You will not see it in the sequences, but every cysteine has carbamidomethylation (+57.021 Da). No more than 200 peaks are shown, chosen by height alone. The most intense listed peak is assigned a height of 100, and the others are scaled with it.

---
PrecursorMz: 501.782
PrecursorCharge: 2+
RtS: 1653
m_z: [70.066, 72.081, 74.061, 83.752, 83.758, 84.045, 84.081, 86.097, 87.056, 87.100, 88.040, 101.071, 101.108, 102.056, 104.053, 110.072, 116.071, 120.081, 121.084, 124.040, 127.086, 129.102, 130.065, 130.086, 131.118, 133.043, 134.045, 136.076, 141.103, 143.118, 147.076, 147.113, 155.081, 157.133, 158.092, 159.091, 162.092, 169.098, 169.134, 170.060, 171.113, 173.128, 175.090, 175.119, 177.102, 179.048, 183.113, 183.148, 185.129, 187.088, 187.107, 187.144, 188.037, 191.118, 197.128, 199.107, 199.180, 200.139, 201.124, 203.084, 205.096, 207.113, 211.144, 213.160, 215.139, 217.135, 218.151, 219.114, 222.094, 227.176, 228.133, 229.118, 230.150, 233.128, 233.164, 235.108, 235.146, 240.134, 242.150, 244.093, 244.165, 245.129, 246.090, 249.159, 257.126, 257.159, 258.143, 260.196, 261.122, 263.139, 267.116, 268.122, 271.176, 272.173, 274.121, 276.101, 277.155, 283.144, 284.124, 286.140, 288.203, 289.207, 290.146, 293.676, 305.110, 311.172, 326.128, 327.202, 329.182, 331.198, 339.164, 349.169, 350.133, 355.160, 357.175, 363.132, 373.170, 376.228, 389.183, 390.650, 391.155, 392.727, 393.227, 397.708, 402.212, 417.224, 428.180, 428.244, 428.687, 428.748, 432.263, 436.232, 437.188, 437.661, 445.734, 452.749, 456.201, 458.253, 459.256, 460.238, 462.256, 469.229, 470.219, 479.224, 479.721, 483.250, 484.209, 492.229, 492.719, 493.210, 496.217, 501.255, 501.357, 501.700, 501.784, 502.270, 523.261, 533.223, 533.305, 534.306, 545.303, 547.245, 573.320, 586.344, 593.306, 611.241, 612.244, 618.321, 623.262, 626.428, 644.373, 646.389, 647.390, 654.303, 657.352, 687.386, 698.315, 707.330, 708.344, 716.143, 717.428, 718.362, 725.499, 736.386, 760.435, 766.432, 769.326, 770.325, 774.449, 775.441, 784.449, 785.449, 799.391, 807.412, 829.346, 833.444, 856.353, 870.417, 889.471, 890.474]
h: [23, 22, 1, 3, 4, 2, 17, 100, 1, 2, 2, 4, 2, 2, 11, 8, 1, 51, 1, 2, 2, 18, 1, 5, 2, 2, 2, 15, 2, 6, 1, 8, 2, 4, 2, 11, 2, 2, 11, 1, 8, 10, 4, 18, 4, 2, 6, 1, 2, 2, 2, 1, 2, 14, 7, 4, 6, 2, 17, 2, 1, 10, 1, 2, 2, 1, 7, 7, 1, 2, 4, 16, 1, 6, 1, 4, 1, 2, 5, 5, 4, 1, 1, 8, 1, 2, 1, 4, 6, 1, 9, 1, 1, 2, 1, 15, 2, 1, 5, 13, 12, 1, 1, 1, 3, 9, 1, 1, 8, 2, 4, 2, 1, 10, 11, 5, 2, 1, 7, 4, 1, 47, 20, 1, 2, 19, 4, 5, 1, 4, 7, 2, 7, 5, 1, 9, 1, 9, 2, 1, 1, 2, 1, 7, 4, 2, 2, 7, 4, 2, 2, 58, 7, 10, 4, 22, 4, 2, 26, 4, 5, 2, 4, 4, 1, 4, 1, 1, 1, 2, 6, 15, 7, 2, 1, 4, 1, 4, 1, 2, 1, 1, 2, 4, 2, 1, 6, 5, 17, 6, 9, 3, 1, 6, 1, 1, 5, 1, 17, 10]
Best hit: IDGAITGSLR - 99%
Mods: none
Molecular formula: C42H75N13O15
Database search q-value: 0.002
Protein match: Chromodomain-helicase-DNA-binding protein Mi-2 homolog (PSYICH_LOCUS12268, A0A9P0D6I8)
Taxon: Psylliodes chrysocephalus
Observed mass: 1001.549 Da
Order not fixed by the main ion series: T6-S8
Peaks accounted for:
175.119  y1
288.203  y2
533.305  y5
646.389  y6
717.428  y7
774.449  y8
889.471  y9
229.118  b2
286.140  b3
357.175  b4
158.092  y1-NH3
271.176  y2-NH3
436.232  y9-H2O++
339.164  b4-H2O
201.124  a2
258.143  a3
329.182  a4
501.784  p++
242.150  int GAI
244.093  int DGA
74.061  immonium T
86.097  immonium L/I
88.040  immonium D
87.100  immonium L/I M+1
289.207  y2 M+1
534.306  y5 M+1
647.390  y6 M+1
890.474  y9 M+1

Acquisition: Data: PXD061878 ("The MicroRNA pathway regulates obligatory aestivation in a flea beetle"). The sample material stems from Psylliodes chrysocephalus. Sample conditions: material: whole body, adult females (pool of 4). Protease for the digest: trypsin. Instrument: Q Exactive; fragmentation: HCD.